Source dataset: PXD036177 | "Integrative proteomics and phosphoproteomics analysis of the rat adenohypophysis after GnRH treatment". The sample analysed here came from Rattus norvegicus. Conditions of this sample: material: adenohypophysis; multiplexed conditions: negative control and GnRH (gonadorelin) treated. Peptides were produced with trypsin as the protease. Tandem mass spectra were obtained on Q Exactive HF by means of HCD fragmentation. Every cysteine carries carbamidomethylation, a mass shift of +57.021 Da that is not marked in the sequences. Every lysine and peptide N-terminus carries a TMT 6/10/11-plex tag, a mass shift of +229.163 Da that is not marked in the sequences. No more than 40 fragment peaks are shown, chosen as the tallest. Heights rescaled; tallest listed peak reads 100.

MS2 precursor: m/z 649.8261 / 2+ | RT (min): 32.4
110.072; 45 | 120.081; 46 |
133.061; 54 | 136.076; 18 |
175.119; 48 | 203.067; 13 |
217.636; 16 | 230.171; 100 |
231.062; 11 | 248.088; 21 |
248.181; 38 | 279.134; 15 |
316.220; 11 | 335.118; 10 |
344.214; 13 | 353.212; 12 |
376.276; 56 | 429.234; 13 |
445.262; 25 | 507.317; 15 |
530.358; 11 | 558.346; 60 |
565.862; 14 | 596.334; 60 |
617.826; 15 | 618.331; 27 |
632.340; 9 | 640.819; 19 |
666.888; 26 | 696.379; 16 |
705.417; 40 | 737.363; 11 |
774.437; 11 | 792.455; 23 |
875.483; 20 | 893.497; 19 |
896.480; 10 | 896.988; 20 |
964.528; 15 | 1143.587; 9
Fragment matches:
133.061 y1
248.088 y2
335.118 y3
445.262 b2
558.346 b3
705.417 b4
792.455 b5
893.497 b6
964.528 b7
231.062 y2-NH3
774.437 b5-H2O
875.483 b6-H2O
530.358 a3
640.819 prec-H2O^2
120.081 imm. F
230.171 intact tag
Peptide matches:
  SQIFSTASDN | high, 99%
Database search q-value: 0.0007; Protein: Endoplasmic reticulum chaperone BiP (Hspa5, P06761); Position in protein: 448-457; Organism: Rattus norvegicus; Termini: one end was not made by the enzyme